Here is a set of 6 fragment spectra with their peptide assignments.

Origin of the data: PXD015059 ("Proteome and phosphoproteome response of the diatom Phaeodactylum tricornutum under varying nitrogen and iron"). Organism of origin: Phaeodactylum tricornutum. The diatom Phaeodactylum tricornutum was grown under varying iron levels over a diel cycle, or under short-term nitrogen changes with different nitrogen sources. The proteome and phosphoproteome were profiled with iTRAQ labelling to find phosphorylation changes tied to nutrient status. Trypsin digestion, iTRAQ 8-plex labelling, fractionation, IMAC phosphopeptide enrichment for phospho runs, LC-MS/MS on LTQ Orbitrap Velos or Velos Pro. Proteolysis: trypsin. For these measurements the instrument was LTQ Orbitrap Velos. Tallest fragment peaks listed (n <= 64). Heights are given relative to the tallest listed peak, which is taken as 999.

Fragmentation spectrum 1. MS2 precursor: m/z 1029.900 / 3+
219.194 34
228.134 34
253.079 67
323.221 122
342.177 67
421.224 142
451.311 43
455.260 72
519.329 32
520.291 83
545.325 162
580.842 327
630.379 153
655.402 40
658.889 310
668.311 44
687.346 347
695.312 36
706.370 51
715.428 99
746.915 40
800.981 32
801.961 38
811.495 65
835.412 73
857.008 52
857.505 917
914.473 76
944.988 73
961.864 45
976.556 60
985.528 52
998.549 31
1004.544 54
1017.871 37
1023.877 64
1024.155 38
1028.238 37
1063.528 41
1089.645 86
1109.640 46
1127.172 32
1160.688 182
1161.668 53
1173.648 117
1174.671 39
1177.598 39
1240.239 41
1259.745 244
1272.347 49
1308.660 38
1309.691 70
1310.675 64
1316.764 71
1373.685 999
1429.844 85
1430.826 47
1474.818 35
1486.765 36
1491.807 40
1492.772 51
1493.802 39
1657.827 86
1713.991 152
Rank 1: [iTRAQ8plex]-TLTLNELAVGLGNIPVDQVEWVVM[Oxidation]R with an M+1 precursor [0.99]
Marked peaks:
219.194 34 ?
228.134 34 internal LN
253.079 67 ?
323.221 122 ?
342.177 67 internal GLGN
421.224 142 y(3)
451.311 43 ?
455.260 72 ?
519.329 32 ?
520.291 83 y(4)
545.325 162 ?
580.842 327 ?
630.379 153 ?
655.402 40 ?
658.889 310 ?
668.311 44 ?
687.346 347 y(11)(2+)
695.312 36 ?
706.370 51 y(5)
715.428 99 ?
746.915 40 ?
800.981 32 ?
801.961 38 ?
811.495 65 ?
835.412 73 y(6)
857.008 52 ?
857.505 917 ?
914.473 76 y(16)(2+)
944.988 73 ?
961.864 45 ?
976.556 60 b(6)
985.528 52 ?
998.549 31 ?
1004.544 54 ?
1017.871 37 ?
1023.877 64 precursor-NH3(3+)
1024.155 38 ?
1028.238 37 ?
1063.528 41 ?
1089.645 86 b(7)
1109.640 46 ?
1127.172 32 ?
1160.688 182 b(8)
1161.668 53 ?
1173.648 117 ?
1174.671 39 ?
1177.598 39 y(21)(2+)
1240.239 41 ?
1259.745 244 b(9)
1272.347 49 ?
1308.660 38 ?
1309.691 70 y(11)-CH4SO
1310.675 64 ?
1316.764 71 b(10)
1373.685 999 y(11)
1429.844 85 b(11)
1430.826 47 ?
1474.818 35 ?
1486.765 36 y(12)
1491.807 40 ?
1492.772 51 ?
1493.802 39 ?
1657.827 86 y(14)
1713.991 152 b(14)

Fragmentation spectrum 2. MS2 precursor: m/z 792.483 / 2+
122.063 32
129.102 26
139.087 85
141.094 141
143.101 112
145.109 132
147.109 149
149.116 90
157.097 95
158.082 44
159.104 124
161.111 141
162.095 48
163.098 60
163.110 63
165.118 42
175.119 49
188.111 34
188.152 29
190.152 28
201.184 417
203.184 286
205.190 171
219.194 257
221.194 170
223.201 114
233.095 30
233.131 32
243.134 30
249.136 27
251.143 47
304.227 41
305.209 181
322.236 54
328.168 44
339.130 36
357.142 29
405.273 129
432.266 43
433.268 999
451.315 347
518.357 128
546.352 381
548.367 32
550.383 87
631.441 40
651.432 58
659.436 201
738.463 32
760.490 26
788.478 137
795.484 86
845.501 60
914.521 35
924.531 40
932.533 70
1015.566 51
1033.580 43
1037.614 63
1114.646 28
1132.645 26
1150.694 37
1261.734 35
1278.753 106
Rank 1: [iTRAQ8plex]-QILEGSTVK[iTRAQ8plex] with an M+1 precursor [0.99]
Marked peaks:
122.063 32 ?
129.102 26 ?
139.087 85 ?
141.094 141 ?
143.101 112 ?
145.109 132 ?
147.109 149 ?
149.116 90 ?
157.097 95 ?
158.082 44 ?
159.104 124 ?
161.111 141 ?
162.095 48 ?
163.098 60 ?
163.110 63 ?
165.118 42 ?
175.119 49 ?
188.111 34 ?
188.152 29 ?
190.152 28 ?
201.184 417 ?
203.184 286 ?
205.190 171 ?
219.194 257 ?
221.194 170 ?
223.201 114 ?
233.095 30 ?
233.131 32 ?
243.134 30 internal LE
249.136 27 ?
251.143 47 ?
304.227 41 ?
305.209 181 tag ion
322.236 54 ?
328.168 44 ?
339.130 36 ?
357.142 29 ?
405.273 129 a(1)
432.266 43 ?
433.268 999 b(1)
451.315 347 y(1)
518.357 128 a(2)
546.352 381 b(2)
548.367 32 ?
550.383 87 y(2)
631.441 40 a(3)
651.432 58 y(3)
659.436 201 b(3)
738.463 32 y(4)
760.490 26 ?
788.478 137 b(4)
795.484 86 y(5)
845.501 60 b(5)
914.521 35 b(6)-H2O
924.531 40 y(6)
932.533 70 b(6)
1015.566 51 b(7)-H2O
1033.580 43 b(7)
1037.614 63 y(7)
1114.646 28 b(8)-H2O
1132.645 26 b(8)
1150.694 37 y(8)
1261.734 35 ?
1278.753 106 ?

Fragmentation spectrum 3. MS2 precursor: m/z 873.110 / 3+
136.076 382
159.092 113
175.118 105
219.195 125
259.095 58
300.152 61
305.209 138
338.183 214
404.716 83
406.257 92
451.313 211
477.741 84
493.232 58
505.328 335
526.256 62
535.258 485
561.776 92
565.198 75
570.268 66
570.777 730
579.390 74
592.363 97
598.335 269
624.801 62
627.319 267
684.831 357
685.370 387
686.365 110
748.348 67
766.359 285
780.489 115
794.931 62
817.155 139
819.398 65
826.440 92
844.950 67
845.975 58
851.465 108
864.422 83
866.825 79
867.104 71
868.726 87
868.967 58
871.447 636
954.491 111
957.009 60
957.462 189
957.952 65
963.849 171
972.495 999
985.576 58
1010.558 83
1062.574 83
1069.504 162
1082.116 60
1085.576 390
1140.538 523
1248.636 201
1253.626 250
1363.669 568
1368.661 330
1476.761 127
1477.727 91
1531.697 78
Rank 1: [iTRAQ8plex]-TVSSM[Oxidation]QDAIDYLTWSFLYR with an M+1 precursor [0.99]
Marked peaks:
136.076 382 imm. Y
159.092 113 imm. W
175.118 105 y(1)
219.195 125 ?
259.095 58 ?
300.152 61 ?
305.209 138 ?
338.183 214 y(2)
404.716 83 ?
406.257 92 b(1)
451.313 211 ?
477.741 84 y(7)-H2O(2+)
493.232 58 internal DYLT
505.328 335 b(2)
526.256 62 ?
535.258 485 ?
561.776 92 ?
565.198 75 ?
570.268 66 ?
570.777 730 ?
579.390 74 ?
592.363 97 b(3)
598.335 269 y(4)
624.801 62 ?
627.319 267 ?
684.831 357 ?
685.370 387 y(5)
686.365 110 ?
748.348 67 ?
766.359 285 ?
780.489 115 ?
794.931 62 ?
817.155 139 ?
819.398 65 ?
826.440 92 b(5)
844.950 67 ?
845.975 58 ?
851.465 108 ?
864.422 83 ?
866.825 79 ?
867.104 71 precursor-NH3(3+)
868.726 87 ?
868.967 58 ?
871.447 636 y(6)
954.491 111 b(6)
957.009 60 ?
957.462 189 ?
957.952 65 ?
963.849 171 ?
972.495 999 y(7)
985.576 58 ?
1010.558 83 ?
1062.574 83 ?
1069.504 162 b(7)
1082.116 60 ?
1085.576 390 y(8)
1140.538 523 b(8)
1248.636 201 y(9)
1253.626 250 b(9)
1363.669 568 y(10)
1368.661 330 b(10)
1476.761 127 y(11)
1477.727 91 ?
1531.697 78 b(11)

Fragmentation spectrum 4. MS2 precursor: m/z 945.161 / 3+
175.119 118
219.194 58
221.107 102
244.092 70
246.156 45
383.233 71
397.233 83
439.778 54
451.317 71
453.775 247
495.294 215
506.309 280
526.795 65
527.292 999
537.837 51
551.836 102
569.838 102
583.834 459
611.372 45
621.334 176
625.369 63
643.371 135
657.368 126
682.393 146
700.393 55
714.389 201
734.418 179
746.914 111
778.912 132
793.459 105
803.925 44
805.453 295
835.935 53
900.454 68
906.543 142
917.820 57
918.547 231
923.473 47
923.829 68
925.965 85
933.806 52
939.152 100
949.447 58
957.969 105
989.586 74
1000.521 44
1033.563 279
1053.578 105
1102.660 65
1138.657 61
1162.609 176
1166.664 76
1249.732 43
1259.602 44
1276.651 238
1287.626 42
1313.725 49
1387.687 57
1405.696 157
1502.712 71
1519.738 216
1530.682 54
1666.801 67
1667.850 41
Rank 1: [iTRAQ8plex]-RNAFLM[Oxidation]LFNENEDLAIDFLAR with an M+1 precursor [0.99]
Marked peaks:
175.119 118 y(1)
219.194 58 ?
221.107 102 ?
244.092 70 internal NE
246.156 45 y(2)
383.233 71 ?
397.233 83 b(4)(2+)
439.778 54 ?
451.317 71 ?
453.775 247 b(5)(2+)
495.294 215 ?
506.309 280 y(4)
526.795 65 ?
527.292 999 b(6)(2+)
537.837 51 ?
551.836 102 ?
569.838 102 ?
583.834 459 b(7)(2+)
611.372 45 ?
621.334 176 y(5)
625.369 63 ?
643.371 135 ?
657.368 126 b(8)(2+)
682.393 146 ?
700.393 55 ?
714.389 201 b(9)(2+)
734.418 179 y(6)
746.914 111 ?
778.912 132 b(10)(2+)
793.459 105 b(4)
803.925 44 ?
805.453 295 y(7)
835.935 53 b(11)(2+)
900.454 68 b(12)(2+)
906.543 142 b(5)
917.820 57 ?
918.547 231 y(8)
923.473 47 ?
923.829 68 ?
925.965 85 ?
933.806 52 ?
939.152 100 precursor-NH3(3+)
949.447 58 b(13)-NH3(2+)
957.969 105 b(13)(2+)
989.586 74 b(6)-CH4SO
1000.521 44 ?
1033.563 279 y(9)
1053.578 105 b(6)
1102.660 65 b(7)-CH4SO
1138.657 61 ?
1162.609 176 y(10)
1166.664 76 b(7)
1249.732 43 b(8)-CH4SO
1259.602 44 ?
1276.651 238 y(11)
1287.626 42 ?
1313.725 49 b(8)
1387.687 57 y(12)-H2O
1405.696 157 y(12)
1502.712 71 y(13)-NH3
1519.738 216 y(13)
1530.682 54 ?
1666.801 67 y(14)
1667.850 41 ?

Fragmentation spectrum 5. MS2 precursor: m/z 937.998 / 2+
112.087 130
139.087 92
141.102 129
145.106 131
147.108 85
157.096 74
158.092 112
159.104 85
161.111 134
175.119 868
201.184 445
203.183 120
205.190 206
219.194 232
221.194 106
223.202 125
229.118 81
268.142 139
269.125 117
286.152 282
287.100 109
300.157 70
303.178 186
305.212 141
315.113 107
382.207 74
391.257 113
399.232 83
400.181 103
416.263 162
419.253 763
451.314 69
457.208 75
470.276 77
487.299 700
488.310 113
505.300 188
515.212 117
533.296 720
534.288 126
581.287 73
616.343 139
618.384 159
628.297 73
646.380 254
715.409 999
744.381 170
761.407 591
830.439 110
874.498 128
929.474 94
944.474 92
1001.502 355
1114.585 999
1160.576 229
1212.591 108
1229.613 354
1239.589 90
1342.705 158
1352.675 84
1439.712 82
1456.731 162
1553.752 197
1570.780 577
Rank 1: [iTRAQ8plex]-NNIDLGNDVQ[Deamidated]ALQR [0.99]
Marked peaks:
112.087 130 imm. R-NH3
139.087 92 ?
141.102 129 ?
145.106 131 ?
147.108 85 ?
157.096 74 ?
158.092 112 y(1)-NH3
159.104 85 ?
161.111 134 ?
175.119 868 y(1)
201.184 445 ?
203.183 120 ?
205.190 206 ?
219.194 232 ?
221.194 106 ?
223.202 125 ?
229.118 81 internal ID
268.142 139 ?
269.125 117 ?
286.152 282 y(2)-NH3
287.100 109 internal GND
300.157 70 internal VQ[Deamidated]A
303.178 186 y(2)
305.212 141 tag ion
315.113 107 ?
382.207 74 ?
391.257 113 a(1)
399.232 83 y(3)-NH3
400.181 103 internal DLGN
416.263 162 y(3)
419.253 763 b(1)
451.314 69 ?
457.208 75 ?
470.276 77 y(4)-NH3
487.299 700 y(4)
488.310 113 ?
505.300 188 a(2)
515.212 117 ?
533.296 720 b(2)
534.288 126 ?
581.287 73 ?
616.343 139 y(5)
618.384 159 a(3)
628.297 73 ?
646.380 254 b(3)
715.409 999 y(6)
744.381 170 b(4)-NH3
761.407 591 b(4)
830.439 110 y(7)
874.498 128 b(5)
929.474 94 precursor-NH3(2+)
944.474 92 y(8)
1001.502 355 y(9)
1114.585 999 y(10)
1160.576 229 b(8)
1212.591 108 y(11)-NH3
1229.613 354 y(11)
1239.589 90 ?
1342.705 158 y(12)
1352.675 84 ?
1439.712 82 y(13)-NH3
1456.731 162 y(13)
1553.752 197 ?
1570.780 577 ?

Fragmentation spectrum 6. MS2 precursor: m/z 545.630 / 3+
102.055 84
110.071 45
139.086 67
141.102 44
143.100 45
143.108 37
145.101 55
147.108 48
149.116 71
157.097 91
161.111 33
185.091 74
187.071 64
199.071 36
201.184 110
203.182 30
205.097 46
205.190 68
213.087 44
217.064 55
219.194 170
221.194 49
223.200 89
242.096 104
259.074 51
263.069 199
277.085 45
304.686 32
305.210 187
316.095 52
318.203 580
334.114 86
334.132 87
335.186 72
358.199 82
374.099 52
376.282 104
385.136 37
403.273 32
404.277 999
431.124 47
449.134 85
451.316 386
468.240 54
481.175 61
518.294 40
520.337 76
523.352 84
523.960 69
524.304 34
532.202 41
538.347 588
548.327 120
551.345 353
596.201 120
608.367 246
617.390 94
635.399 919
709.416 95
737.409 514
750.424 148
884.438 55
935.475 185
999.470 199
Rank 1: [iTRAQ8plex]-VFGEM[Oxidation]DPSK[iTRAQ8plex] with an M+1 precursor [0.99]
Marked peaks:
102.055 84 imm. E
110.071 45 ?
139.086 67 ?
141.102 44 ?
143.100 45 ?
143.108 37 ?
145.101 55 ?
147.108 48 ?
149.116 71 ?
157.097 91 internal PS-CO
161.111 33 ?
185.091 74 internal PS
187.071 64 internal GE
199.071 36 ?
201.184 110 ?
203.182 30 ?
205.097 46 internal FG
205.190 68 ?
213.087 44 internal DP
217.064 55 ?
219.194 170 ?
221.194 49 ?
223.200 89 ?
242.096 104 ?
259.074 51 internal EM[Oxidation]-H2O
263.069 199 internal M[Oxidation]D
277.085 45 internal EM[Oxidation]
304.686 32 ?
305.210 187 tag ion
316.095 52 ?
318.203 580 y(3)(2+)
334.114 86 ?
334.132 87 ?
335.186 72 ?
358.199 82 ?
374.099 52 ?
376.282 104 a(1)
385.136 37 ?
403.273 32 ?
404.277 999 b(1)
431.124 47 ?
449.134 85 internal GEM[Oxidation]D
451.316 386 y(1)
468.240 54 ?
481.175 61 internal FGEM[Oxidation]
518.294 40 ?
520.337 76 y(2)-H2O
523.352 84 a(2)
523.960 69 precursor-CH4SO(3+)
524.304 34 ?
532.202 41 ?
538.347 588 y(2)
548.327 120 ?
551.345 353 b(2)
596.201 120 ?
608.367 246 b(3)
617.390 94 y(3)-H2O
635.399 919 y(3)
709.416 95 a(4)
737.409 514 b(4)
750.424 148 y(4)
884.438 55 b(5)
935.475 185 b(6)-CH4SO
999.470 199 b(6)